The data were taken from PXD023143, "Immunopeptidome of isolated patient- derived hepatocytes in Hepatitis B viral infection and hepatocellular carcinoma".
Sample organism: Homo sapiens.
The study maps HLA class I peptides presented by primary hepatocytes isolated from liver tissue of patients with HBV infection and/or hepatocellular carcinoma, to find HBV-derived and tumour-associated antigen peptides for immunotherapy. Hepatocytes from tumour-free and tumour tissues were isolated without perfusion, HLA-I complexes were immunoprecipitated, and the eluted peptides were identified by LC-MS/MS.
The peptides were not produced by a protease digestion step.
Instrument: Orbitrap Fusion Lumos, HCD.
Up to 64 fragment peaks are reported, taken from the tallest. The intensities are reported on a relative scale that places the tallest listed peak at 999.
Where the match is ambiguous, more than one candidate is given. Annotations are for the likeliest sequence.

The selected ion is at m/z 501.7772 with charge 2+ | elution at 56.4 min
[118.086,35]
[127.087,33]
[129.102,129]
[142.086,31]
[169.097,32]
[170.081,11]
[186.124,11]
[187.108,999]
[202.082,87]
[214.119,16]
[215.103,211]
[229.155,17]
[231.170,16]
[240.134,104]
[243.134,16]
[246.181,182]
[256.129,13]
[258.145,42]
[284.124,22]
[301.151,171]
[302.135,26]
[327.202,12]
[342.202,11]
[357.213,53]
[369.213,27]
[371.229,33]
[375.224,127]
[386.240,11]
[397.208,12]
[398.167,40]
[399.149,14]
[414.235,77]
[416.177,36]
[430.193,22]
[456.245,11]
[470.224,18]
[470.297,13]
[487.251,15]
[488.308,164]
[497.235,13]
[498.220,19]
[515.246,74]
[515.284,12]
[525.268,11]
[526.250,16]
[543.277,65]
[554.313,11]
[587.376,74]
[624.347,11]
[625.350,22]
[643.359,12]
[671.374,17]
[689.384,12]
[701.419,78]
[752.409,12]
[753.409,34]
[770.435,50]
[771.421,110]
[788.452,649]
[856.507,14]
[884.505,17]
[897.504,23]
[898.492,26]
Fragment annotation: 187.108 a2, 788.452 y7, 215.103 b2, 246.181 y2, 301.151 int(VSN), 488.308 y4, 375.224 y3, 771.421 y7-NH3, 240.134 int(EK-H2O), 202.082 int(SN), 701.419 y6, 414.235 int(SNVI), 587.376 y5, 515.246 b5, 357.213 y3-H2O, 770.435 y7-H2O, 258.145 int(EK), 398.167 b4-H2O, 416.177 b4, 118.086 y1, 371.229 int(IEK), 302.135 b3, 284.124 b3-H2O, 498.220 b5-NH3, 229.155 y2-NH3, 243.134 int(IE), 214.119 int(NV), 487.251 a5, 399.149 b4-NH3, 470.297 y4-H2O, 497.235 b5-H2O, 327.202 int(NVI), 456.245 int(NVIE), 186.124 int(NV-CO), 342.202 int(VIE)
Call: DVSNVIEKV
Assignment confidence: 99%
PTMs: none
Error: +0.5 ppm
Intensity explained: 84%
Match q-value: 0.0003
Organism: Homo sapiens
Precursor neutral mass: 1001.540 Da
Residues whose order the peaks leave open: D1-V2